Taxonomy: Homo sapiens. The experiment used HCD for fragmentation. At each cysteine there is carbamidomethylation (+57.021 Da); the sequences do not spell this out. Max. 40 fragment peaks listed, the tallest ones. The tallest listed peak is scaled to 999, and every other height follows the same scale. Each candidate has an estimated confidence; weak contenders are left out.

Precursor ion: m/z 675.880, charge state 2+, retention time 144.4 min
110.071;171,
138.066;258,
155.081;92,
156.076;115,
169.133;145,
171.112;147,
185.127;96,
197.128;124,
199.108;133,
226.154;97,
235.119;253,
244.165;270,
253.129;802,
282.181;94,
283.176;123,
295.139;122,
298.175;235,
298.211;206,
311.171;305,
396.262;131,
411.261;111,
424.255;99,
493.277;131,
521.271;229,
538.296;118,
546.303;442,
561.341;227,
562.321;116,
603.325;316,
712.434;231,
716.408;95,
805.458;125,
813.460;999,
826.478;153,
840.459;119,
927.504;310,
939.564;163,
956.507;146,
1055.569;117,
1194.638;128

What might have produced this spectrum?
IGGPVNPLGPPVPH, 0.99

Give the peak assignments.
[(156.08, "y1+"), (253.13, "y2+"), (546.30, "y5+"), (603.33, "y6+"), (716.41, "y7+"), (813.46, "y8+"), (927.50, "y9+"), (562.32, "y11++"), (171.11, "b2+"), (424.26, "b5+"), (538.30, "b6+"), (805.46, "b9+"), (138.07, "y1-H2O+"), (235.12, "y2-H2O+"), (521.27, "b6-NH3+"), (396.26, "a5+"), (155.08, "internal GP"), (169.13, "internal PV-CO"), (197.13, "internal PV"), (311.17, "internal PVN"), (561.34, "internal PLGPPV"), (110.07, "imm. H")]